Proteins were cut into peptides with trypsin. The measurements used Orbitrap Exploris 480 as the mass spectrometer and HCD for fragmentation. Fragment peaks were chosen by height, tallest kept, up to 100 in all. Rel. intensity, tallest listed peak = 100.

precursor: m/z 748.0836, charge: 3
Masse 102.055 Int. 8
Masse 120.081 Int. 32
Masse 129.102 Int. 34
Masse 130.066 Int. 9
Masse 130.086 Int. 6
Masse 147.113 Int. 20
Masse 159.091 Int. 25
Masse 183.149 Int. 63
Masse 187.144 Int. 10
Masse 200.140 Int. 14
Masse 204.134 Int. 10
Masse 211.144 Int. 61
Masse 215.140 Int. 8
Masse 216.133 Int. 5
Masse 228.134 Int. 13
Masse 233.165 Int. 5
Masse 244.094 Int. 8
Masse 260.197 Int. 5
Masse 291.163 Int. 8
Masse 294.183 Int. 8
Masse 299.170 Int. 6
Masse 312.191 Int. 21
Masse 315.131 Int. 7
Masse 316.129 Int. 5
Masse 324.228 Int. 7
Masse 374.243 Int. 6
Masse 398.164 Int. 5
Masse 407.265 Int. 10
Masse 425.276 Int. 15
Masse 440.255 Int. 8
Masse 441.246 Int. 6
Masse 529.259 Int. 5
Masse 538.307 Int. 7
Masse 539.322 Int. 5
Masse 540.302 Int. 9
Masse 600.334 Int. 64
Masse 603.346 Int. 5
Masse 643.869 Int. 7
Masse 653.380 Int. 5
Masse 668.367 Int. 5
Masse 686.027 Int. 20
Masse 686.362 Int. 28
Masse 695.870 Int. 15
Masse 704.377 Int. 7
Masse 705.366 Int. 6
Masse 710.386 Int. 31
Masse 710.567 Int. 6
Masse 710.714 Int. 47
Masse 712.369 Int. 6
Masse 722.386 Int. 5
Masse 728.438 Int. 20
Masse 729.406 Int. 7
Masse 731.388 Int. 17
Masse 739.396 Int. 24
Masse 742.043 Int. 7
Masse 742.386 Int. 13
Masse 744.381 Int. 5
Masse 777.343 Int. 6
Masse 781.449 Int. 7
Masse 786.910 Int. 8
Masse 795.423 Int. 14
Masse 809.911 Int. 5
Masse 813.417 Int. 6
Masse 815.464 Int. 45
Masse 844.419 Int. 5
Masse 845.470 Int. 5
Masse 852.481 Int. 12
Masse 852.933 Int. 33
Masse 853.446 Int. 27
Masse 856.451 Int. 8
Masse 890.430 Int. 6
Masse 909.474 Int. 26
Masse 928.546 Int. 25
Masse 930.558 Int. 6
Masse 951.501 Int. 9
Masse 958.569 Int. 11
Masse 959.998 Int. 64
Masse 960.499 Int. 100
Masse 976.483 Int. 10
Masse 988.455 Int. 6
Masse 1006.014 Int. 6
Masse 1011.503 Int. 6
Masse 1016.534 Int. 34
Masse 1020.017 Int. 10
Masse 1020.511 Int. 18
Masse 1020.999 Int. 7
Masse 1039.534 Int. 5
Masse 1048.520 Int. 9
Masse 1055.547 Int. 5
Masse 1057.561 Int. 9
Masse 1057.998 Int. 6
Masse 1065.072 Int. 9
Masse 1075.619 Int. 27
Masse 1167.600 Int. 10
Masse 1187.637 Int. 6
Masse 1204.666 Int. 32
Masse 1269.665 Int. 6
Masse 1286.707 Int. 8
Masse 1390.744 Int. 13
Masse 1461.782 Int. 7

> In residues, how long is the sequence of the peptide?
Peptide length = 19 residues.

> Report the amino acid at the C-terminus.
Lysine, i.e. K.

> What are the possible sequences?
LPITIDQAWEFLSKPENLK (90%)

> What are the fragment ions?
m/z 102.055: imm E
m/z 120.081: imm F
m/z 129.102: y1-H2O
m/z 130.086: y1-NH3
m/z 147.113: y1
m/z 159.091: imm W
m/z 183.149: a2
m/z 187.144: int IT-CO
m/z 200.140: int NL-CO
m/z 211.144: b2
m/z 215.140: int IT
m/z 216.133: int SK
m/z 228.134: int NL
m/z 244.094: int DQ
m/z 260.197: y2
m/z 294.183: int PIT-H2O
m/z 312.191: int PIT
m/z 315.131: int DQA
m/z 316.129: int WE
m/z 324.228: b3
m/z 374.243: y3
m/z 407.265: b4-H2O
m/z 425.276: b4
m/z 538.307: y9++
m/z 540.302: int PITID
m/z 600.334: y5
m/z 653.380: b6
m/z 695.870: y11++
m/z 710.386: y18+++
m/z 722.386: y12-H2O++
m/z 728.438: y6
m/z 731.388: y12++
m/z 742.386: p-NH3+++
m/z 781.449: b7
m/z 786.910: y13-NH3++
m/z 795.423: y13++
m/z 813.417: b14-NH3++
m/z 815.464: y7
m/z 844.419: y14-NH3++
m/z 852.481: b8
m/z 852.933: y14++
m/z 909.474: y15++
m/z 928.546: y8
m/z 951.501: y16-NH3++
m/z 959.998: y16++
m/z 960.499: y16++ 13C
m/z 1016.534: y17++
m/z 1039.534: b18-H2O++
m/z 1065.072: y18++
m/z 1075.619: y9
m/z 1167.600: b10
m/z 1187.637: y10-NH3
m/z 1204.666: y10
m/z 1390.744: y11
m/z 1461.782: y12